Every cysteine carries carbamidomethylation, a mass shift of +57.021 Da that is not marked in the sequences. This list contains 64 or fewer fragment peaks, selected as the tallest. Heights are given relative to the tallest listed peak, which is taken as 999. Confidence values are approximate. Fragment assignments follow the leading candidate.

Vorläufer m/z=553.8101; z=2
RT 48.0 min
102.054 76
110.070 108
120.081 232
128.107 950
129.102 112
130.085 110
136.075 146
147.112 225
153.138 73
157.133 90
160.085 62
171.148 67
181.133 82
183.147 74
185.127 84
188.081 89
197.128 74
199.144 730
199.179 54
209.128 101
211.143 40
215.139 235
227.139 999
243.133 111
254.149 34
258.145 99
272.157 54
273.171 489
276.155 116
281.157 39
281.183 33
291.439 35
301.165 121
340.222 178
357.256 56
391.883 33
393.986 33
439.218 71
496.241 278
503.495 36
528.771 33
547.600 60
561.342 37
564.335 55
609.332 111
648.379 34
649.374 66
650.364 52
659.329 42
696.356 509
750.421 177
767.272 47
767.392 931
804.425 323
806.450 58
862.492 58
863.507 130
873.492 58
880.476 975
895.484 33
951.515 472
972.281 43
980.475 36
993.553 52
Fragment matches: 147.11 y1 +K; 276.16 y2 +E; 439.22 y3 +Y; 496.24 y4 +G; 696.36 y6 +SL; 767.39 y7 +A; 880.48 y8 +L; 951.52 y9 +A; 227.14 b2 +[Acetyl]-LA; 340.22 b3 +L; 129.10 y1-H2O; 130.09 y1-NH3; 258.15 y2-H2O; 209.13 b2-H2O; 128.11 a1; 199.14 a2; 157.13 internal-AL-CO; 185.13 internal-AL; 102.05 Imm-E; 136.08 Imm-Y
Rank 1: [Acetyl]-LALASLGYEK, probability 0.99
PTMs: acetylation on the N-terminus | Calculated mass: 1105.6019 Da | Cleavages seen: 8 of 9 | Protein's organism: Homo sapiens | Neutral mass: 1105.606 Da

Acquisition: The analysed material came from Homo sapiens. The digest was prepared with trypsin. Precursors were fragmented using HCD.